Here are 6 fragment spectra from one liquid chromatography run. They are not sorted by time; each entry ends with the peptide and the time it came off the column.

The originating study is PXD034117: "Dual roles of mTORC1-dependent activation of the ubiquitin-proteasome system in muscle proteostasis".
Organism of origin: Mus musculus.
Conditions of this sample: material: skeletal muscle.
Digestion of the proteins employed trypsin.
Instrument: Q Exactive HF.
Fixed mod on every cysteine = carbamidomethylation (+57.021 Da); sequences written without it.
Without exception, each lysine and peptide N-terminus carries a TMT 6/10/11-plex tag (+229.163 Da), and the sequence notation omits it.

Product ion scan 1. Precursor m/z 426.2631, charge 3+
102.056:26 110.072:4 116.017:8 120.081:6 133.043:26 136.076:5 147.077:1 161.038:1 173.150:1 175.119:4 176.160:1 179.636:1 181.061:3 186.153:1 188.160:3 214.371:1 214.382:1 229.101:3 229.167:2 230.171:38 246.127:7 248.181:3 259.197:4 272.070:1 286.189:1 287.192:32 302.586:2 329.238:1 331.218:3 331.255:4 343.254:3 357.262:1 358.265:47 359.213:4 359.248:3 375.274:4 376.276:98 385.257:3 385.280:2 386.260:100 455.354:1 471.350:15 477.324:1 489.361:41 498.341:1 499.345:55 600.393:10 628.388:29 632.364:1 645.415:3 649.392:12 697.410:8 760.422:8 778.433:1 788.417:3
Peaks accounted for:
- y1 +K, 376.276
- y2 +L, 489.361
- y3 +C, 649.392
- y4 +E, 778.433
- b1 +G, 287.192
- b2 +V, 386.260
- b3 +I, 499.345
- b4 +E, 628.388
- b5 +C, 788.417
- y1-NH3, 359.248
- y3-NH3, 632.364
- y4-H2O, 760.422
- a1, 259.197
- a2, 358.265
- a3, 471.350
- a4, 600.393
- Imm-E, 102.056
- Imm-C(cam), 133.043
- intact tag, 230.171
Peptide call: GVIECLK - 99%
RT (min): 51.5

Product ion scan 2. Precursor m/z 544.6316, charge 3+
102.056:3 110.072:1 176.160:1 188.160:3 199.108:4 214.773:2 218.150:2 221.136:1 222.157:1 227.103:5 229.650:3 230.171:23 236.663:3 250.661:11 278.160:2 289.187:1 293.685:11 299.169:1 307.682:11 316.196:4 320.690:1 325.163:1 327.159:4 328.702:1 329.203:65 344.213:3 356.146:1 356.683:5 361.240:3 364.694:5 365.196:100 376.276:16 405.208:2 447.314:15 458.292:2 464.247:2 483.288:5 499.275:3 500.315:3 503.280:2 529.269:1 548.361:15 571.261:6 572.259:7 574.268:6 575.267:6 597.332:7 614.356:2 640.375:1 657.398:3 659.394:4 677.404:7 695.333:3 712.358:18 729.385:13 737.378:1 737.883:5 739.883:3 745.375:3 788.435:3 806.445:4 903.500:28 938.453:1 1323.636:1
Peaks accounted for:
- y1 +K, 376.276
- y2 +A, 447.314
- y3 +T, 548.361
- y4 +E, 677.404
- y5 +E, 806.445
- y6 +P, 903.500
- b1 +N, 344.213
- b2 +R, 500.315
- b2++, 250.661
- b3 +N, 614.356
- b3++, 307.682
- b4 +D, 729.385
- b4++, 365.196
- y4-H2O, 659.394
- y5-H2O, 788.435
- b2-NH3, 483.288
- b3-NH3, 597.332
- b3-NH3++, 299.169
- b4-NH3, 712.358
- b4-NH3++, 356.683
- b5-NH3++, 405.208
- b6-NH3, 938.453
- int PE-CO, 199.108
- int PE, 227.103
- int PEE, 356.146
- Imm-E, 102.056
- intact tag, 230.171
Peptide call: NRNDPEETAK - 99%
RT (min): 19.1

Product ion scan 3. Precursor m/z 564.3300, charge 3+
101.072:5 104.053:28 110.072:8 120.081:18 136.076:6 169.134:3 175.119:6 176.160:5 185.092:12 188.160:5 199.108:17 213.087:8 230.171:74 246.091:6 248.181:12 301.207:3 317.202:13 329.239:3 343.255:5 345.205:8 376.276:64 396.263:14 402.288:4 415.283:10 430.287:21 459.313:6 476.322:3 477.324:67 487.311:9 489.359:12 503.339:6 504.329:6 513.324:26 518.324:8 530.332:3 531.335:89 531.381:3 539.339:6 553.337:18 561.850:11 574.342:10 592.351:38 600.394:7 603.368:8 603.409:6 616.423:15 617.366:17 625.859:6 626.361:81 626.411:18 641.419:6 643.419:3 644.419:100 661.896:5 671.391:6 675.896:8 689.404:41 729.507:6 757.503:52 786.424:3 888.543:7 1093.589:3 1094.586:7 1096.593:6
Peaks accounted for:
- y1 +K, 376.276
- y2 +T, 477.324
- y3 +D, 592.351
- y4 +P, 689.404
- y4++, 345.205
- b1 +S, 317.202
- b2 +L, 430.287
- b3 +T, 531.335
- b4 +L, 644.419
- b5 +L, 757.503
- b6 +M, 888.543
- y2-H2O, 459.313
- y3-H2O, 574.342
- y4-H2O, 671.391
- y5-NH3, 786.424
- b3-H2O, 513.324
- b4-H2O, 626.411
- a2, 402.288
- a3, 503.339
- a4, 616.423
- a5, 729.507
- int PD-CO, 185.092
- int PD, 213.087
- int MN, 246.091
- Imm-M, 104.053
- intact tag, 230.171
Peptide call: SLTLLMNPDTK - 90%
RT (min): 72.4

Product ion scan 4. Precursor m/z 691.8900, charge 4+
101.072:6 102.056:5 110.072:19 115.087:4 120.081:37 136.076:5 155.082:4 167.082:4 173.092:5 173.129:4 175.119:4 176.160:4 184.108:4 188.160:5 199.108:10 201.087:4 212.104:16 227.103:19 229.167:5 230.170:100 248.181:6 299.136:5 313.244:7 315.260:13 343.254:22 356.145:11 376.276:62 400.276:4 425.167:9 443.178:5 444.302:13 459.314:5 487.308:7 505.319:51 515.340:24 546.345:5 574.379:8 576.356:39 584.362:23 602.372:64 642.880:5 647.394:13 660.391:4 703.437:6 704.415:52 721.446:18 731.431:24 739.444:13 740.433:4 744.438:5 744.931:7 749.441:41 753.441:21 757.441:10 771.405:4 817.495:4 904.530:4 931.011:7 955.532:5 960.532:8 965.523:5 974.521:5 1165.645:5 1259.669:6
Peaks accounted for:
- y1 +K, 376.276
- y2 +E, 505.319
- y3 +A, 576.356
- y4 +A, 647.394
- y5 +G, 704.415
- y6 +I, 817.495
- y7 +S, 904.530
- y10 +PEE, 1259.669
- b1 +I, 343.254
- b2 +T, 444.302
- b3 +A, 515.340
- b4 +S, 602.372
- b5 +F, 749.441
- b7 +PN, 960.532
- b10++ +STK, 753.441
- b13++ +PEE, 931.011
- b14++ +S, 974.521
- y2-H2O, 487.308
- b4-H2O, 584.362
- b5-H2O, 731.431
- b10-H2O++, 744.438
- b10-NH3++, 744.931
- b14-H2O++, 965.523
- a1, 315.260
- a4, 574.379
- a5, 721.446
- int TA-H2O, 155.082
- int TA, 173.092
- int PN-CO, 184.108
- int PE-CO, 199.108
- int AE, 201.087
- int PN, 212.104
- int PE, 227.103
- int PNS, 299.136
- int PEE, 356.145
- int PEES, 443.178
- int TK, 459.314
- int STK, 546.345
- int NSTK, 660.391
- int PNSTK, 757.441
- Imm-E, 102.056
- Imm-F, 120.081
- intact tag, 230.170
Peptide call: ITASFPNSTKPEESIGAAEK - 99%
RT (min): 58.2

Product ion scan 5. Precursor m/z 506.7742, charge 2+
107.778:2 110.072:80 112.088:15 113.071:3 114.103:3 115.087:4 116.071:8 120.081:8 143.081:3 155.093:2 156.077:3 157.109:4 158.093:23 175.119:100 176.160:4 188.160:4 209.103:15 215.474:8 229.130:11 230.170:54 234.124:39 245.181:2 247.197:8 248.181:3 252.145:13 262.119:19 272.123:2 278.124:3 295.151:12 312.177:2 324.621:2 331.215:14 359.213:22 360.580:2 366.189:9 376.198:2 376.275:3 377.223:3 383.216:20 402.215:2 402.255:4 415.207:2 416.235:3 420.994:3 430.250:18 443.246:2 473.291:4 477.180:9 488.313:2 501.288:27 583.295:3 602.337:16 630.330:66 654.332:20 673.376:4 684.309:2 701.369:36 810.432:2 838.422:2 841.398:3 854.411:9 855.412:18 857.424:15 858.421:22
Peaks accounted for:
- y1 +R, 175.119
- y2 +H, 312.177
- y3 +A, 383.216
- y5 +AE, 583.295
- y6 +A, 654.332
- b1 +E, 359.213
- b2 +A, 430.250
- b3 +A, 501.288
- b4 +E, 630.330
- b5 +A, 701.369
- b6 +H, 838.422
- y1-H2O, 157.109
- y1-NH3, 158.093
- y2-NH3, 295.151
- y3-NH3, 366.189
- a1, 331.215
- a2, 402.255
- a3, 473.291
- a4, 602.337
- a5, 673.376
- a6, 810.432
- int AA-CO, 115.087
- int AA, 143.081
- int AH, 209.103
- int AAE, 272.123
- Imm-H, 110.072
- Imm-R-NH3, 112.088
- intact tag, 230.170
Peptide call: EAAEAHR - 98%
RT (min): 14.4

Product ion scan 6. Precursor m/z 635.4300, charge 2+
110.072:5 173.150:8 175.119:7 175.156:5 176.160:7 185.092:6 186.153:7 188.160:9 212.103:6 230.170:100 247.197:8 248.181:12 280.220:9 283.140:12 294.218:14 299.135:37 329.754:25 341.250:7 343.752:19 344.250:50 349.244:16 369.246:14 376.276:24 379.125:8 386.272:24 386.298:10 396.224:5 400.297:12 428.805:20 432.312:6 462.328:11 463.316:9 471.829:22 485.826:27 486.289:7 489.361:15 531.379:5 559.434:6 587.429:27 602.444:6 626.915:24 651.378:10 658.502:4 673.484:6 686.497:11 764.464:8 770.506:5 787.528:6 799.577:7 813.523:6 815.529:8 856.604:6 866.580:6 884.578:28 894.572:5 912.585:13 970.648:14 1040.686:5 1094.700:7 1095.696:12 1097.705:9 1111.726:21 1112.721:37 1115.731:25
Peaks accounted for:
- y1 +K, 376.276
- y2 +L, 489.361
- y3 +I, 602.444
- y4 +A, 673.484
- y5 +N, 787.528
- y6 +P, 884.578
- b1 +R, 386.272
- b6, 894.572
- b4-NH3, 651.378
- b5-NH3, 764.464
- a6, 866.580
- prec-NH3++, 626.915
- intact tag, 230.170
Peptide call: RPNAILK - 90%
RT (min): 30.7